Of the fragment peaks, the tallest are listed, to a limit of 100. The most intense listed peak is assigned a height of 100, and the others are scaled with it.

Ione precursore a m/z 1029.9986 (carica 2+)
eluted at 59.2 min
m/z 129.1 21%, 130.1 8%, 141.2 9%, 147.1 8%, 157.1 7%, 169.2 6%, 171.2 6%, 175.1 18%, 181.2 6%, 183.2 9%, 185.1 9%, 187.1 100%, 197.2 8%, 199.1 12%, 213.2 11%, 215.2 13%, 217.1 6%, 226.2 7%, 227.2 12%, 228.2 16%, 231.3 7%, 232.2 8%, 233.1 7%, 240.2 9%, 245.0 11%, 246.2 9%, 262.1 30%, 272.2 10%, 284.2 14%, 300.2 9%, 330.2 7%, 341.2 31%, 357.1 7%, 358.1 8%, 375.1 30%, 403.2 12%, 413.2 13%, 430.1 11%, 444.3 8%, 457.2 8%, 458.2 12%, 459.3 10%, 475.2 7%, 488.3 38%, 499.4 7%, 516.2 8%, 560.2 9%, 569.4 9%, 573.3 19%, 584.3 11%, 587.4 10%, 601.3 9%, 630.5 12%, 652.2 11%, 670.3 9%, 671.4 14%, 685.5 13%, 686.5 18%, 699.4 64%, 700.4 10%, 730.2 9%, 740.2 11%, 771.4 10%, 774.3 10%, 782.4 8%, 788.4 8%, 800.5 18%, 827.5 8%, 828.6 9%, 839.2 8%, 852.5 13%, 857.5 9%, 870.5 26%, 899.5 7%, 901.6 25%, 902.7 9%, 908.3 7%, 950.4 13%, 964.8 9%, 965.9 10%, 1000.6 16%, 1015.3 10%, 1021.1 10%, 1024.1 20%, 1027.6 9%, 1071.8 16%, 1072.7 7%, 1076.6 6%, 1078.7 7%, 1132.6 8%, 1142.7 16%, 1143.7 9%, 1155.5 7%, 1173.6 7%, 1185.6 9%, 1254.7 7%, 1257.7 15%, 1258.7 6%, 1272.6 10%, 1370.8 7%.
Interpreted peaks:
187.1 → y2
516.2 → y5
1185.6 → y11
686.5 → y13 2+
227.2 → b2
341.2 → b3
488.3 → b4
601.3 → b5
169.2 → y2-H2O
827.5 → y8-NH3
584.3 → b5-NH3
670.3 → b6-H2O
671.4 → b6-NH3
857.5 → b8-NH3
199.1 → a2
573.3 → a5
1021.1 → precursor-H2O 2+
First choice: LLNM(ox)ISADEPDAEKETVPA, probability 90%
Precursor mass error: -0.0 ppm
Bond coverage: 8 of 18
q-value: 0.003
Neutral mass: 2057.983 Da
Order not shown by the fragments: A7-D8, E9-K14, E15-V17, P18-A19

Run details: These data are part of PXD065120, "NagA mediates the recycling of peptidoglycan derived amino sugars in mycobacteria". Taxonomy: Mycolicibacterium smegmatis. The protease here was trypsin. Run on Orbitrap Fusion. Expect fragment mass errors of up to 0.5 m/z.